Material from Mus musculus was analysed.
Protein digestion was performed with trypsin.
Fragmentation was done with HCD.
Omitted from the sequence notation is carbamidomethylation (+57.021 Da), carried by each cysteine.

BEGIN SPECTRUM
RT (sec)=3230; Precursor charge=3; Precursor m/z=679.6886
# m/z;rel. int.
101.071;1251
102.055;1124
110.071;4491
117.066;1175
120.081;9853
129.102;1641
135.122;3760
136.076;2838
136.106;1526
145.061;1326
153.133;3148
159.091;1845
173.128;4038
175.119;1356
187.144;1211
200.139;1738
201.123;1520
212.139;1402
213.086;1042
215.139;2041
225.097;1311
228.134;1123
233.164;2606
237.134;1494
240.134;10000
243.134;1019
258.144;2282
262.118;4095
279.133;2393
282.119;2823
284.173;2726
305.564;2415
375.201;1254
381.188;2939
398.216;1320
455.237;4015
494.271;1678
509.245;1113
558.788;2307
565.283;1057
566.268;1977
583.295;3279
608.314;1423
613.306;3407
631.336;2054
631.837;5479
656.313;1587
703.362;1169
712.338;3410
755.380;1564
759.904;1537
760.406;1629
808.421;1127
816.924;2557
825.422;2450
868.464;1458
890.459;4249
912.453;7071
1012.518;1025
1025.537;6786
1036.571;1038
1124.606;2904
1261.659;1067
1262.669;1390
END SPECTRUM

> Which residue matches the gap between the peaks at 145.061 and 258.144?
A gap of 113.083 fits leucine or isoleucine (L/I), residue mass 113.084.

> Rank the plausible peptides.
GSIFNLGSHVLSLEQGNMK[Label:13C(6)]
Confidence: 0.99

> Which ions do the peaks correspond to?
153.133 (y1 +K[Label:13C(6)]), 284.173 (y2 +M), 398.216 (y3 +N), 455.237 (y4 +G), 583.295 (y5 +Q), 712.338 (y6 +E), 825.422 (y7 +L), 912.453 (y8 +S), 1025.537 (y9 +L), 1124.606 (y10 +V), 1261.659 (y11 +H), 631.336 (y11++), 703.362 (y13++ +GS), 759.904 (y14++ +L), 816.924 (y15++ +N), 890.459 (y16++ +F), 145.061 (b2 +GS), 258.144 (b3 +I), 1012.518 (b10), 135.122 (y1-H2O), 136.106 (y1-NH3), 381.188 (y3-NH3), 566.268 (y5-NH3), 240.134 (b3-H2O), 117.066 (a2), 173.128 (int(SI-CO)), 200.139 (int(NL-CO)), 201.123 (int(SI)), 215.139 (int(LE-CO)), 225.097 (int(SH)), 228.134 (int(NL)), 237.134 (int(HV)), 243.134 (int(LE)), 262.118 (int(FN)), 282.119 (int(GSH)), 375.201 (int(IFN)), 101.071 (Imm-Q), 102.055 (Imm-E), 110.071 (Imm-H), 120.081 (Imm-F), 760.406 (y14++ isotope), 1262.669 (y11 isotope)